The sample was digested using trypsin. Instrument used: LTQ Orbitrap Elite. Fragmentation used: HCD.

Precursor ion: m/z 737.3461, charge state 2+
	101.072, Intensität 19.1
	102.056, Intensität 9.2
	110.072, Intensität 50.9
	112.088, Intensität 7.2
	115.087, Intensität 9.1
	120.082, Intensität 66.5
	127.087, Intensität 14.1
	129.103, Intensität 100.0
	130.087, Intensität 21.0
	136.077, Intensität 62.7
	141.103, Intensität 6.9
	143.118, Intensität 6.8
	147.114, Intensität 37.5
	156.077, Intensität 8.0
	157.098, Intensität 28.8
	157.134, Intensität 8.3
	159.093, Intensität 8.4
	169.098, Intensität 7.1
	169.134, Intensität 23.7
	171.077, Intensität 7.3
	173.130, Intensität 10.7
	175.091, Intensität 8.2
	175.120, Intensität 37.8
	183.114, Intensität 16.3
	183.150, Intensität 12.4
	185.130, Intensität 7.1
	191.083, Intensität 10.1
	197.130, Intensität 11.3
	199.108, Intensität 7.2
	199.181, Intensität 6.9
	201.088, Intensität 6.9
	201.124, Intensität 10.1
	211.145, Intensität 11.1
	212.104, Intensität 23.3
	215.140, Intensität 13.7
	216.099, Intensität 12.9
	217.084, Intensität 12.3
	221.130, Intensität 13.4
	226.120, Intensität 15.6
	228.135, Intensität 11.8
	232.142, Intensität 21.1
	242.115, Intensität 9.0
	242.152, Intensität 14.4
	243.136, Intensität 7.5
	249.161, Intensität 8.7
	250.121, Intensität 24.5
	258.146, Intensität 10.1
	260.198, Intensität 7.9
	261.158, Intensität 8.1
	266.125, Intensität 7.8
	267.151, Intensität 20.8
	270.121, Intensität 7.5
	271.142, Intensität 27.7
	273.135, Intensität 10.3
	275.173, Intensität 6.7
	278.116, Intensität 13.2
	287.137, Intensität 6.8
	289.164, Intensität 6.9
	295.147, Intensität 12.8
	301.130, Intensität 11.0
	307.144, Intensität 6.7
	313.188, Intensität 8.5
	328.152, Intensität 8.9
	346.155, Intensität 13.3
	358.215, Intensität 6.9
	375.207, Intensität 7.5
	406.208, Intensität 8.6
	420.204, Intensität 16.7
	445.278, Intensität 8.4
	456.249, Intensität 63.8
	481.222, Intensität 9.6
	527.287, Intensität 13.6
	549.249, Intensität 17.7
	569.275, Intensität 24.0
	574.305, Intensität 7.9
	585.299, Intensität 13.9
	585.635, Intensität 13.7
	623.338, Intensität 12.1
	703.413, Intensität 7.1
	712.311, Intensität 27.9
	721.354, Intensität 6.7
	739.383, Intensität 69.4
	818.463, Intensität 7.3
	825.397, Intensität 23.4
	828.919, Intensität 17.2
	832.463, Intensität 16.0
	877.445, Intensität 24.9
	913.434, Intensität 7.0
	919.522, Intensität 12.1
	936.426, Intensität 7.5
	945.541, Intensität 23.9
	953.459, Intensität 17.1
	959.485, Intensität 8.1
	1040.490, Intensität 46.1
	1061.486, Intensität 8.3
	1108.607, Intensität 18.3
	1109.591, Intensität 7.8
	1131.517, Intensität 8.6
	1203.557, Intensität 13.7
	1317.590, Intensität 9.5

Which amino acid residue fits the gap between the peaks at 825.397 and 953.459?
Subtraction gives 128.062, which matches the residue mass of glutamine (Q) (128.059).

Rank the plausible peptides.
* GVNYSQLYEMNR: near certain, 99%

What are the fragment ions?
129.103 a2
136.077 imm. Y
1040.490 y8
175.120 y1
157.098 b2
712.311 y5
271.142 b3
825.397 y6
101.072 imm. Q
549.249 y4
953.459 y7
420.204 y3
1203.557 y9
1317.590 y10
102.056 imm. E
936.426 y7-NH3
112.088 imm. R-NH3
289.164 y2

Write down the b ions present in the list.
b2 and b3.

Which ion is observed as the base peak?
Ion a2 is the peak at m/z 129.103: the first 2 residues (GV), charge 1+, minus CO.